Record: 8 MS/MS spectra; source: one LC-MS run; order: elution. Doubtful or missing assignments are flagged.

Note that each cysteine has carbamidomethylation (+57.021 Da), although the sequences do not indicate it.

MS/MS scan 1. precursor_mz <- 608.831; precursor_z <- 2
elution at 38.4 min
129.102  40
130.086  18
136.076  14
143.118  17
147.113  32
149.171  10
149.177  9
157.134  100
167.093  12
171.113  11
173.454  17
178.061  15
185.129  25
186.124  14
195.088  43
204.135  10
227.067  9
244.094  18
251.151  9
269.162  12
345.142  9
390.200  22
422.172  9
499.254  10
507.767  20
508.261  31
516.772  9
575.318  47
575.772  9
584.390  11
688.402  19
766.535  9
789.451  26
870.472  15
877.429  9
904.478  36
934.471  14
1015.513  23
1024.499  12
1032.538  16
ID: AIQDTLGKNEK 99%
Fragment assignments:
- 129.102: y1-H2O
- 130.086: y1-NH3
- 143.118: internal-LG-CO
- 147.113: y1
- 157.134: a2
- 171.113: internal-LG
- 185.129: b2
- 186.124: internal-GK
- 244.094: internal-QD
- 345.142: internal-QDT
- 390.200: y3
- 507.767: y9-H2O^2+
- 508.261: y9-NH3^2+
- 516.772: y9^2+
- 575.318: y5
- 688.402: y6
- 789.451: y7
- 904.478: y8
- 1015.513: y9-NH3
- 1032.538: y9

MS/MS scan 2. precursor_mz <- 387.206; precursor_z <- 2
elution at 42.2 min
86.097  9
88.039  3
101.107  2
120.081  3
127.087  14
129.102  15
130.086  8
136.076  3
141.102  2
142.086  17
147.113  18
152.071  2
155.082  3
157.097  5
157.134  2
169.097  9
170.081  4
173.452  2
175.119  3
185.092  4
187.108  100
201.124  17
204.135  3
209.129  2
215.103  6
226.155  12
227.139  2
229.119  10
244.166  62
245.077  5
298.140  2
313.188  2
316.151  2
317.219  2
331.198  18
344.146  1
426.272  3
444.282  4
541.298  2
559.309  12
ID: DVDLSPK 99%
Fragment assignments:
- 86.097: Imm-L/I
- 88.039: a1
- 101.107: Imm-K
- 129.102: y1-H2O
- 130.086: y1-NH3
- 147.113: y1
- 157.097: internal-SP-CO
- 185.092: internal-SP
- 187.108: a2
- 201.124: internal-LS
- 215.103: b2
- 226.155: y2-H2O
- 227.139: y2-NH3
- 229.119: internal-DL
- 244.166: y2
- 298.140: internal-DLS-H2O
- 313.188: y3-H2O
- 316.151: internal-DLS
- 331.198: y3
- 426.272: y4-H2O
- 444.282: y4
- 541.298: y5-H2O
- 559.309: y5

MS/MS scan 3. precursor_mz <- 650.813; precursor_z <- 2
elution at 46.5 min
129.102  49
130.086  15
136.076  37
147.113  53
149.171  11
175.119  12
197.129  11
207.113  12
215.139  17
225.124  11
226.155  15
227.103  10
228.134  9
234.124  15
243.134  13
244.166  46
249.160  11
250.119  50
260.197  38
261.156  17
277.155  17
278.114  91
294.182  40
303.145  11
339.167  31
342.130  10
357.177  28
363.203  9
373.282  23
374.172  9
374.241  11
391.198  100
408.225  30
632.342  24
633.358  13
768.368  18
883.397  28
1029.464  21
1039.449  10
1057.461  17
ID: YRYGLDDSSPK 90%
Fragment assignments:
- 129.102: y1-H2O
- 130.086: y1-NH3
- 136.076: Imm-Y
- 147.113: y1
- 226.155: y2-H2O
- 244.166: y2
- 303.145: b2-NH3
- 768.368: b6
- 883.397: b7
- 1029.464: a9
- 1039.449: b9-H2O
- 1057.461: b9

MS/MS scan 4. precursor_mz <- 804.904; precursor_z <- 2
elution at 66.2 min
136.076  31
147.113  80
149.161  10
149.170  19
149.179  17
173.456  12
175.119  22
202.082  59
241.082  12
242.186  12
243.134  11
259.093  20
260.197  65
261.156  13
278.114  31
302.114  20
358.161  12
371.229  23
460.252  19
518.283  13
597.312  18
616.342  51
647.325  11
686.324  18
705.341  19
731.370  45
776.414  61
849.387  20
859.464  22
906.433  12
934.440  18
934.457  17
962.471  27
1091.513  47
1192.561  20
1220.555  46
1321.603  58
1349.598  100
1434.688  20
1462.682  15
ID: SNVDNRYIEEELK 90%
Fragment assignments:
- 136.076: Imm-Y
- 147.113: y1
- 202.082: b2
- 241.082: internal-EE-H2O
- 242.186: y2-H2O
- 243.134: internal-IE
- 259.093: internal-EE
- 260.197: y2
- 371.229: y3-H2O
- 518.283: y4
- 597.312: y9^2+
- 647.325: y5
- 686.324: b6
- 849.387: b7
- 962.471: b8
- 1091.513: b9
- 1192.561: a10
- 1220.555: b10
- 1321.603: a11
- 1349.598: b11
- 1434.688: a12
- 1462.682: b12

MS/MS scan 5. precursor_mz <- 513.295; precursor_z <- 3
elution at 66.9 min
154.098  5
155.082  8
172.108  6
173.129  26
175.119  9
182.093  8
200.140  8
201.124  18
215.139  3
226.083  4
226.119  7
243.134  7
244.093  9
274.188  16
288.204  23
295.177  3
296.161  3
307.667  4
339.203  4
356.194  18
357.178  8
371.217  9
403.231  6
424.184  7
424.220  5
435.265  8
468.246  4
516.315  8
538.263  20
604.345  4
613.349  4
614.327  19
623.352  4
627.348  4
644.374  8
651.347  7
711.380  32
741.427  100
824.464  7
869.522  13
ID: QALENIKPQIEVR 99%
Fragment assignments:
- 172.108: a2
- 175.119: y1
- 182.093: b2-H2O
- 215.139: internal-LE-CO
- 226.083: internal-EN-H2O
- 226.119: internal-PQ
- 243.134: internal-LE
- 244.093: internal-EN
- 274.188: y2
- 295.177: b3-H2O
- 296.161: b3-NH3
- 339.203: internal-PQI
- 357.178: internal-LEN
- 371.217: y6^2+
- 403.231: y3
- 424.220: b4-H2O
- 435.265: y7^2+
- 468.246: internal-PQIE
- 516.315: y4
- 538.263: b5-H2O
- 604.345: y10-H2O^2+
- 613.349: y10^2+
- 627.348: y5-NH3
- 644.374: y5
- 651.347: b6-H2O
- 741.427: y6
- 869.522: y7

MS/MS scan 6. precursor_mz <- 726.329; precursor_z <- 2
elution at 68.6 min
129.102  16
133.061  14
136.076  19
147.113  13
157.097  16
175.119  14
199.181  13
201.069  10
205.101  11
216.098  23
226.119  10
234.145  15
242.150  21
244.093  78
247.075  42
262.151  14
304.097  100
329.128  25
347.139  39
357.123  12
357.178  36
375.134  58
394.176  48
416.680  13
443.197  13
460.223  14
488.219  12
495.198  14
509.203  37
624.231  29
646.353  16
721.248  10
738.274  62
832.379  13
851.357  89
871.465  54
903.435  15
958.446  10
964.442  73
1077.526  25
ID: MDGAIILNDDCSK 99%
Fragment assignments:
- 129.102: y1-H2O
- 147.113: y1
- 234.145: y2
- 242.150: internal-GAI
- 244.093: internal-DGA
- 247.075: b2
- 304.097: b3
- 347.139: a4
- 357.123: b4-H2O
- 357.178: internal-DGAI
- 375.134: b4
- 394.176: y3
- 460.223: a5
- 488.219: b5
- 509.203: y4
- 624.231: y5
- 721.248: y6-NH3
- 738.274: y6
- 851.357: y7
- 964.442: y8
- 1077.526: y9

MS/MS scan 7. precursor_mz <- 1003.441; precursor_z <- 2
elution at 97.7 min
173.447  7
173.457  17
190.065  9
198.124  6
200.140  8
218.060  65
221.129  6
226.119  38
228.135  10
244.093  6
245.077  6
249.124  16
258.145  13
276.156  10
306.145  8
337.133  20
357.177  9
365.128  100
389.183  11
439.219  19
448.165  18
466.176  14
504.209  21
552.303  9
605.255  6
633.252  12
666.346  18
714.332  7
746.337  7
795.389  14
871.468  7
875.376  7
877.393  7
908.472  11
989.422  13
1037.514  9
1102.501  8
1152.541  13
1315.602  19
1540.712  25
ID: CGFTPQYDELENLYEK 90%
Fragment assignments:
- 190.065: a2
- 198.124: internal-PQ-CO
- 200.140: internal-NL-CO
- 218.060: b2
- 221.129: internal-FT-CO
- 226.119: internal-PQ
- 228.135: internal-NL
- 244.093: internal-EN
- 245.077: internal-DE
- 249.124: internal-FT
- 258.145: y2-H2O
- 276.156: y2
- 306.145: internal-GFT
- 337.133: a3
- 357.177: internal-LEN
- 365.128: b3
- 389.183: internal-PQY
- 439.219: y3
- 448.165: b4-H2O
- 466.176: b4
- 504.209: internal-PQYD
- 552.303: y4
- 633.252: internal-PQYDE
- 666.346: y5
- 746.337: internal-PQYDEL
- 795.389: y6
- 908.472: y7
- 1037.514: y8
- 1152.541: y9
- 1315.602: y10
- 1540.712: y12

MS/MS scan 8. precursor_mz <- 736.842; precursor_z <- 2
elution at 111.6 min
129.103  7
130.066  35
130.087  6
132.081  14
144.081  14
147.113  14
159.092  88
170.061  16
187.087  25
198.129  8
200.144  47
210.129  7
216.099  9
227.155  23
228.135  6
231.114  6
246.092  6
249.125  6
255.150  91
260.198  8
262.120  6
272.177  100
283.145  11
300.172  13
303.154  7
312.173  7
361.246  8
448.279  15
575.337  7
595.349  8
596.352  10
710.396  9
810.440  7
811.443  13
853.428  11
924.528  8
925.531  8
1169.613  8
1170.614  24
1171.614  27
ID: EFDDIYDLMGVR 60%
Fragment assignments:
- 249.125: a2
- 575.337: y5
- 853.428: y7

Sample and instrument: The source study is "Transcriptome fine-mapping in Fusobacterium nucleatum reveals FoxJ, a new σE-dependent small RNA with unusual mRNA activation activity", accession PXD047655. In terms of species, the sample is from Fusobacterium nucleatum subsp. nucleatum ATCC 23726. Gel band excision with in-gel trypsin digestion, or reduction/alkylation, acetone precipitation, Lys-C/trypsin digestion of total protein; nanoLC-MS/MS on Orbitrap Fusion ETD with EASY-nLC 1000; MaxQuant label-free quantification. The sample: strain: ATCC 23726; material: cells; genome: NZ_CP028109.1. Digested with trypsin. Tandem mass spectra were obtained on Orbitrap Fusion by means of HCD fragmentation.